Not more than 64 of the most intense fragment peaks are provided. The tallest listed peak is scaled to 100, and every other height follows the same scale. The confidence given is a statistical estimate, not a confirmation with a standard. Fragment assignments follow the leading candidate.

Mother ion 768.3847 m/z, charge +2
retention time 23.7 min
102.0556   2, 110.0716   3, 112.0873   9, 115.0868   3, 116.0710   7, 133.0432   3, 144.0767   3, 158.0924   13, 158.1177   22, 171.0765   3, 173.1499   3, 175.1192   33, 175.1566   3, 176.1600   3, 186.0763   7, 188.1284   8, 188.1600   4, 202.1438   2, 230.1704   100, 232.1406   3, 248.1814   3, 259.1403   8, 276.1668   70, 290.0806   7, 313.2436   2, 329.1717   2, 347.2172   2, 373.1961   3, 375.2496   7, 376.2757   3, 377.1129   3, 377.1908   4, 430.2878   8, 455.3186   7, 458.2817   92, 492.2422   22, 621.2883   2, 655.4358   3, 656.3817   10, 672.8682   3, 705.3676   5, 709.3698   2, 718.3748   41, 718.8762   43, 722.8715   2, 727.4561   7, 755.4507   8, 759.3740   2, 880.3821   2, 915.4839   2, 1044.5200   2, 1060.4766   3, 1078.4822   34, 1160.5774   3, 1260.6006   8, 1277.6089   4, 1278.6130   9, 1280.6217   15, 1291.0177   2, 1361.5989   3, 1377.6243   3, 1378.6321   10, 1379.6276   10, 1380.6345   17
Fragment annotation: 175.1192 -> y1 +R; 276.1668 -> y2 +T; 492.2422 -> y4 +SE; 621.2883 -> y5 +E; 880.3821 -> y7 +VC(cam); 1078.4822 -> y9 +PT; 458.2817 -> b1 +(tmt)-K(succ); 656.3817 -> b3 +PT; 755.4507 -> b4 +V; 915.4839 -> b5 +C(cam); 1044.5200 -> b6 +E; 1260.6006 -> b8 +SE; 158.0924 -> y1-17; 259.1403 -> y2-17; 1060.4766 -> y9-18; 430.2878 -> a1; 727.4561 -> a4; 759.3740 -> precursor-18^2; 290.0806 -> C(cam)E internal; 377.1129 -> C(cam)ES internal; 102.0556 -> Imm-E; 112.0873 -> Imm-R-17; 133.0432 -> Imm-C(cam); 230.1704 -> tag ion
Top candidate: (tmt)-K(succ)PTVC(cam)ESETR (fairly high, 90%)
Mods: a TMT 6/10/11-plex tag on the N-terminus, succinylation on K1 and carbamidomethylation on C5
Monoisotopic mass: 1534.7500 Da
Precursor mass error: +3.1 ppm
Explained intensity: 62%
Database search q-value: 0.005
Species: Mus musculus
Neutral mass: 1534.755 Da

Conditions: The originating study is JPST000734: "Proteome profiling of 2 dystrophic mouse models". The sample was sourced from Mus musculus. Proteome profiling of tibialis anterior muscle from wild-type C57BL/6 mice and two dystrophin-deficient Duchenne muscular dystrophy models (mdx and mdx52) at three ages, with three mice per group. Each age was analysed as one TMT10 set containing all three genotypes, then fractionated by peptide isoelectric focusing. Sample details: strain: C57BL/6 background; material: tibialis anterior muscle; health: mixed: healthy and Duchenne muscular dystrophy models; time: 80 weeks of age; multiplexed genotypes: wild type, mdx, mdx52 (3 mice each); fraction: IEF fraction 33. Proteins were digested with trypsin. Acquisition details: instrument Q Exactive, fragmentation HCD.